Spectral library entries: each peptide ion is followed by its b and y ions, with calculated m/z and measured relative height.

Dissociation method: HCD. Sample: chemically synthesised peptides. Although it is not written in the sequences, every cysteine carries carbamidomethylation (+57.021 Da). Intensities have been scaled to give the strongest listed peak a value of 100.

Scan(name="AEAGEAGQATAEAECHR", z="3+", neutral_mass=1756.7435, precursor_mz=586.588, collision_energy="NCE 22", mz_array=np.array([201.09, 272.12, 329.15, 458.19, 472.21, 522.73, 529.23, 615.27, 650.79, 672.29, 715.31, 743.82, 779.34, 843.86, 872.37, 973.42, 1044.45]), intensity_array=np.array([39, 10, 3, 5, 3, 2, 3, 20, 24, 2, 7, 40, 100, 2, 2, 2, 2]), ann=["b2", "b3", "b4", "b5", "y3", "y9^2", "b6", "y11^2", "y12^2", "y5", "y13^2", "y14^2", "y15^2", "y16^2", "y7", "y8", "y9"])

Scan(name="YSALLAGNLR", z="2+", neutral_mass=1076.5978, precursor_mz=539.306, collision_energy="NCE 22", mz_array=np.array([175.12, 251.10, 288.20, 322.14, 322.20, 378.74, 402.25, 414.26, 435.22, 457.77, 459.27, 530.30, 548.31, 619.34, 643.39, 676.37, 756.47, 790.41, 827.51, 903.49, 914.54]), intensity_array=np.array([2, 17, 2, 18, 1, 2, 3, 5, 25, 1, 45, 100, 19, 11, 64, 1, 19, 1, 23, 1, 7]), ann=["y1", "b2", "y2", "b3", "y6^2", "y7^2", "y3", "y8^2", "b4", "y9^2", "y4", "y5", "b5", "b6", "y6", "b7", "y7", "b8", "y8", "b9", "y9"])

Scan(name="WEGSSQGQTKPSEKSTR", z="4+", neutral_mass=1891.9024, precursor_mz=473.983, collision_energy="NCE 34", mz_array=np.array([175.12, 246.15, 276.17, 310.67, 316.13, 345.19, 363.20, 402.71, 406.89, 449.57, 466.76, 478.58, 491.29, 507.59, 517.29, 526.60, 547.21, 569.61, 581.31, 609.83, 620.34, 673.85, 707.37, 717.37, 760.89, 789.40, 804.42, 932.52, 1033.56]), intensity_array=np.array([7, 4, 3, 2, 11, 2, 24, 41, 8, 3, 21, 10, 14, 4, 24, 12, 4, 3, 9, 100, 4, 17, 8, 26, 6, 5, 79, 5, 7]), ann=["y1", "y4^2", "y2", "y5^2", "b2", "y9^3", "y3", "y7^2", "y11^3", "y12^3", "y8^2", "y13^3", "y4", "y14^3", "y9^2", "y15^3", "b5", "y16^3", "y10^2", "y11^2", "y5", "y12^2", "y6", "y13^2", "y14^2", "y15^2", "y7", "y8", "y9"])

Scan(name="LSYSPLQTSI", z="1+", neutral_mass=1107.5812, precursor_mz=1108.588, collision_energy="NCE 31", mz_array=np.array([132.10, 201.12, 219.13, 320.18, 364.19, 448.24, 451.22, 548.27, 561.32, 658.38, 661.36, 745.41, 789.41, 890.46, 908.47]), intensity_array=np.array([2, 9, 9, 2, 6, 23, 21, 22, 3, 100, 16, 19, 13, 11, 2]), ann=["y1", "b2", "y2", "y3", "b3", "y4", "b4", "b5", "y5", "y6", "b6", "y7", "b7", "b8", "y8"])

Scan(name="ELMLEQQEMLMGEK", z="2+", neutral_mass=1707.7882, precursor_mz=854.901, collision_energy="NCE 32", mz_array=np.array([147.11, 243.13, 276.16, 333.18, 374.17, 464.22, 483.23, 487.26, 577.30, 616.30, 668.32, 708.34, 837.38, 872.42, 965.44, 1001.46, 1093.50, 1132.50, 1222.54, 1335.63, 1466.67]), intensity_array=np.array([13, 100, 4, 36, 39, 35, 1, 4, 21, 2, 1, 18, 21, 2, 15, 1, 19, 1, 28, 15, 5]), ann=["y1", "b2", "y2", "y3", "b3", "y4", "y8^2", "b4", "y5", "b5", "y11^2", "y6", "y7", "b7", "y8", "b8", "y9", "b9", "y10", "y11", "y12"])

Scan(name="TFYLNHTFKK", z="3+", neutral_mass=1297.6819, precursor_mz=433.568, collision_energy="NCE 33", mz_array=np.array([147.11, 249.12, 275.21, 330.70, 387.72, 412.19, 422.28, 444.26, 523.32, 525.79, 599.32, 660.38, 774.43, 776.37, 877.42, 887.51, 1050.57]), intensity_array=np.array([100, 46, 28, 12, 29, 4, 28, 44, 54, 78, 23, 48, 92, 20, 3, 52, 5]), ann=["y1", "b2", "y2", "y5^2", "y6^2", "b3", "y3", "y7^2", "y4", "y8^2", "y9^2", "y5", "y6", "b6", "b7", "y7", "y8"])

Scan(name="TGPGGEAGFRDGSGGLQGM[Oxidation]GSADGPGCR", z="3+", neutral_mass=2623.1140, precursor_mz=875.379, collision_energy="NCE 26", mz_array=np.array([159.08, 175.12, 256.13, 313.15, 335.15, 370.17, 392.17, 438.69, 489.22, 499.21, 512.20, 540.71, 546.25, 551.75, 570.25, 595.27, 604.74, 623.78, 652.29, 661.27, 661.28, 689.80, 708.83, 718.31, 732.31, 772.86, 774.34, 790.33, 801.37, 819.34, 874.89, 876.36, 903.40, 925.90, 930.44, 946.91, 982.43, 999.43, 1023.40, 1027.94, 1039.95, 1045.47, 1063.46, 1080.42, 1127.98, 1145.49, 1156.49, 1185.00, 1189.52, 1208.48, 1233.53, 1246.54, 1303.57, 1416.65, 1544.71]), intensity_array=np.array([7, 7, 4, 13, 2, 5, 2, 1, 13, 13, 6, 10, 81, 1, 8, 2, 14, 1, 8, 25, 25, 3, 14, 4, 23, 19, 3, 7, 31, 14, 8, 100, 6, 7, 3, 3, 3, 8, 9, 26, 9, 4, 27, 38, 8, 4, 16, 12, 4, 9, 7, 4, 4, 12, 6]), ann=["b2", "y1", "b3", "b4", "y2", "b5", "y3", "y9^2", "y4", "b6", "y10^2", "y11^2", "y5", "b12^2", "b7", "b13^2", "y12^2", "b14^2", "b15^2", "y6", "y13^2", "y14^2", "b16^2", "y15^2", "y7", "b17^2", "b9", "y17^2", "b18^2", "y8", "b19^2", "y9", "b20^2", "y19^2", "b10", "b21^2", "b22^2", "y20^2", "y10", "y21^2", "b23^2", "b11", "y22^2", "y11", "y23^2", "b26^2", "y24^2", "y25^2", "b13", "y12", "y26^2", "b14", "b15", "b16", "b17"])

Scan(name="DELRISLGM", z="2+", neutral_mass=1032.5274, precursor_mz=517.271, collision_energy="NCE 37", mz_array=np.array([150.06, 207.08, 245.08, 320.16, 357.69, 358.16, 514.26, 627.35, 676.38, 714.38, 789.47, 827.46, 884.48]), intensity_array=np.array([100, 77, 24, 4, 3, 3, 27, 11, 21, 64, 49, 39, 53]), ann=["y1", "y2", "b2", "y3", "b6^2", "b3", "b4", "b5", "y6", "b6", "y7", "b7", "b8"])

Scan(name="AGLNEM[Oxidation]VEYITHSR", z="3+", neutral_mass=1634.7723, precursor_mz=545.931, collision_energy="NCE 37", mz_array=np.array([129.07, 175.12, 200.11, 242.15, 250.63, 262.15, 307.17, 356.19, 388.71, 399.21, 453.23, 485.24, 500.26, 502.76, 576.28, 613.34, 640.80, 697.82, 731.34, 731.34, 776.40, 860.38, 905.45, 1004.52, 1151.55, 1280.59]), intensity_array=np.array([10, 15, 5, 8, 8, 22, 3, 2, 8, 35, 6, 4, 100, 7, 6, 51, 3, 3, 3, 3, 67, 1, 58, 30, 4, 1]), ann=["b2", "y1", "y3^2", "b3", "y4^2", "y2", "y5^2", "b4", "y6^2", "y3", "y7^2", "b5", "y4", "y8^2", "y9^2", "y5", "y10^2", "y11^2", "b13^2", "b7", "y6", "b8", "y7", "y8", "y9", "y10"])

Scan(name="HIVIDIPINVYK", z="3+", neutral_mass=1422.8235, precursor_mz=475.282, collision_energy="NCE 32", mz_array=np.array([147.11, 251.15, 310.18, 350.22, 367.22, 463.30, 523.29, 578.33, 636.37, 691.41, 733.42]), intensity_array=np.array([17, 60, 21, 32, 46, 15, 17, 100, 24, 12, 72]), ann=["y1", "b2", "y2", "b3", "y6^2", "b4", "y4", "b5", "y5", "b6", "y6"])